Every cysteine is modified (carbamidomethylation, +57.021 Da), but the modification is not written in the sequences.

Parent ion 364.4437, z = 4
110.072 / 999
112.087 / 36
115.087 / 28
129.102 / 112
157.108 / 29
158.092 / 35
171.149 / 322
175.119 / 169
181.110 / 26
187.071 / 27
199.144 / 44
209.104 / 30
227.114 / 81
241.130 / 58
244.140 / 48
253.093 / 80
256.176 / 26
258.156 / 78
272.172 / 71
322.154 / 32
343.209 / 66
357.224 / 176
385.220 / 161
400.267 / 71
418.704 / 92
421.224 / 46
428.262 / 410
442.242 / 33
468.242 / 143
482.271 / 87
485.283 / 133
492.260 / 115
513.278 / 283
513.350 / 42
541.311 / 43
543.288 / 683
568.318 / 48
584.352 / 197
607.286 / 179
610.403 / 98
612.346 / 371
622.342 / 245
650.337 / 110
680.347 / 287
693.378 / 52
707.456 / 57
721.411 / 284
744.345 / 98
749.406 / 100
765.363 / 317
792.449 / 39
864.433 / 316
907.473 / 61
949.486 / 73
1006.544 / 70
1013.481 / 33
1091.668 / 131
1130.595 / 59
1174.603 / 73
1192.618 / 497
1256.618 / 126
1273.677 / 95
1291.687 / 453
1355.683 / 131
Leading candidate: VVSRPTAHDAVM(ox)R
Est. probability: 0.99
Precursor error: -0.2 ppm
Residues the ladder does not order: S3-R4, P5-A7
Interpreted peaks:
110.072 / 999 = Imm-H
112.087 / 36 = Imm-R-NH3
115.087 / 28 = unknown
129.102 / 112 = unknown
157.108 / 29 = y1-H2O
158.092 / 35 = y1-NH3
171.149 / 322 = a2
175.119 / 169 = y1
181.110 / 26 = unknown
187.071 / 27 = unknown
199.144 / 44 = b2
209.104 / 30 = unknown
227.114 / 81 = unknown
241.130 / 58 = unknown
244.140 / 48 = unknown
253.093 / 80 = unknown
256.176 / 26 = unknown
258.156 / 78 = y2-CH4SO
272.172 / 71 = unknown
322.154 / 32 = y2
343.209 / 66 = internal VSR
357.224 / 176 = y3-CH4SO
385.220 / 161 = unknown
400.267 / 71 = unknown
418.704 / 92 = unknown
421.224 / 46 = y3
428.262 / 410 = y4-CH4SO
442.242 / 33 = internal SRPT
468.242 / 143 = unknown
482.271 / 87 = unknown
485.283 / 133 = unknown
492.260 / 115 = y4
513.278 / 283 = unknown
513.350 / 42 = unknown
541.311 / 43 = unknown
543.288 / 683 = y5-CH4SO
568.318 / 48 = unknown
584.352 / 197 = unknown
607.286 / 179 = y5
610.403 / 98 = unknown
612.346 / 371 = unknown
622.342 / 245 = unknown
650.337 / 110 = unknown
680.347 / 287 = y6-CH4SO
693.378 / 52 = unknown
707.456 / 57 = unknown
721.411 / 284 = unknown
744.345 / 98 = y6
749.406 / 100 = unknown
765.363 / 317 = unknown
792.449 / 39 = unknown
864.433 / 316 = unknown
907.473 / 61 = unknown
949.486 / 73 = y9-CH4SO
1006.544 / 70 = unknown
1013.481 / 33 = y9
1091.668 / 131 = unknown
1130.595 / 59 = unknown
1174.603 / 73 = unknown
1192.618 / 497 = y11-CH4SO
1256.618 / 126 = y11
1273.677 / 95 = unknown
1291.687 / 453 = y12-CH4SO
1355.683 / 131 = y12

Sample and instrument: Species in the dataset: Spodoptera frugiperda and Trichoplusia ni. The sample: strain: Sf21; material: cells; extract: tryptic peptides, high pH reversed-phase prefractionated; method: MaxQuant Andromeda peak list, HCD FTMS. The sample was digested using trypsin. These are deconvoluted peaks, so an ion of higher charge, the precursor included, can appear at its 1+ m/z.